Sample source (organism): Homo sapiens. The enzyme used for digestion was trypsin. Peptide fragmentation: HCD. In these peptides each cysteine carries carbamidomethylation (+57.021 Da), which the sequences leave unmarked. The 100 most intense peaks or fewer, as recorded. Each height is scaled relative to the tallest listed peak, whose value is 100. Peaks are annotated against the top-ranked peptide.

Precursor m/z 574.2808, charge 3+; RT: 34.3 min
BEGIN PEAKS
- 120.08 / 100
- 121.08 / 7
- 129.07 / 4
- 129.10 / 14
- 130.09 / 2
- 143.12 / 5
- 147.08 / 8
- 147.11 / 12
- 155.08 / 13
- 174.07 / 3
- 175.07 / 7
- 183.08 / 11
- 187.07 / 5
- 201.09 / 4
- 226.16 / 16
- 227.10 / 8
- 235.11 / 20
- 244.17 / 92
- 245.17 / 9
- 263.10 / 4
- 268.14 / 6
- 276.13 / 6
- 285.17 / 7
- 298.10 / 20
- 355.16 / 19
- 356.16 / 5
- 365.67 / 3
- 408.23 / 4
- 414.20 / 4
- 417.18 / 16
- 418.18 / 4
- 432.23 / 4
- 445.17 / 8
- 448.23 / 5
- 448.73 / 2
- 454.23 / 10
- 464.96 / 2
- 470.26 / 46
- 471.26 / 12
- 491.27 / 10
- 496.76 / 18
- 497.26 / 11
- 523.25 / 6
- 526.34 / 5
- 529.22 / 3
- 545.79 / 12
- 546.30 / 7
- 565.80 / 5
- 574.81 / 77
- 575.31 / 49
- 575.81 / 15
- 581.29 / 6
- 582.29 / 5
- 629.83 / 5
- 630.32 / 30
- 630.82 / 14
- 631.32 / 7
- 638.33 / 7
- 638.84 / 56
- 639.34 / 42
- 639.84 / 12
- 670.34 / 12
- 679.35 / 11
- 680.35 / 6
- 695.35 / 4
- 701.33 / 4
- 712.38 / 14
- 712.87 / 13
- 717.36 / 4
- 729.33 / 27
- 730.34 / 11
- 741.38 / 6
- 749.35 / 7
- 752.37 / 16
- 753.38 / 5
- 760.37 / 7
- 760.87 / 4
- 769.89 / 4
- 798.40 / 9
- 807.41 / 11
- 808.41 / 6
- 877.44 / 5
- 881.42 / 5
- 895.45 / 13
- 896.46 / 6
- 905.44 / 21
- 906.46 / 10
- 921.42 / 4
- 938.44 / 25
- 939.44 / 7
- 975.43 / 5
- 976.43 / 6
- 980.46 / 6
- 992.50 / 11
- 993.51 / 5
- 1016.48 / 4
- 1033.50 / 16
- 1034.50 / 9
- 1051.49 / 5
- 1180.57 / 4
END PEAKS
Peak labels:
mz,ion
147.11,y1+ +K
244.17,y2+ +P
470.26,y4+ +PE
670.34,y6+ +AE
741.38,y7+ +A
798.40,y8+ +G
895.45,y9+ +P
448.23,y9++
992.50,y10+ +P
496.76,y10++
638.84,y12++ +QR
712.38,y13++ +F
769.89,y14++ +D
183.08,b2+ +[Gln->pyro-Glu]-QA
298.10,b3+ +D
445.17,b4+ +F
729.33,b6+ +QR
980.46,b9+ +PPG
1051.49,b10+ +A
129.10,y1-H2O+
130.09,y1-NH3+
226.16,y2-H2O+
581.29,y5-H2O+
877.44,y9-H2O+
565.80,y11-H2O++
629.83,y12-H2O++
630.32,y12-NH3++
155.08,a2+
417.18,a4+
701.33,a6+
129.07,int GA
187.07,int AD
201.09,int AE
227.10,int EP
235.11,int DF-CO
263.10,int DF
276.13,int FQ
285.17,int QR
408.23,int RPPG
432.23,int FQR
523.25,int PPGAAE
120.08,F immonium
121.08,F immonium iso1
245.17,y2+ iso1
418.18,a4+ iso1
448.73,y9++ iso1
471.26,y4+ iso1
497.26,y10++ iso1
630.82,y12-NH3++ iso1
631.32,y12-NH3++ iso2
639.34,y12++ iso1
639.84,y12++ iso2
730.34,b6+ iso1
896.46,y9+ iso1
993.51,y10+ iso1
Candidate: [Gln->pyro-Glu]-QADFQRPPGAAEPEPK (99%)
Modified residues: cyclisation to pyroglutamate on the N-terminus; Elemental formula: C76H113N21O25; Theoretical neutral mass: 1719.8216 Da; Mass error: -0.6 ppm; Explained intensity: 63%; Cleavages seen: 11 of 15; Species: Homo sapiens; Observed mass: 1719.821 Da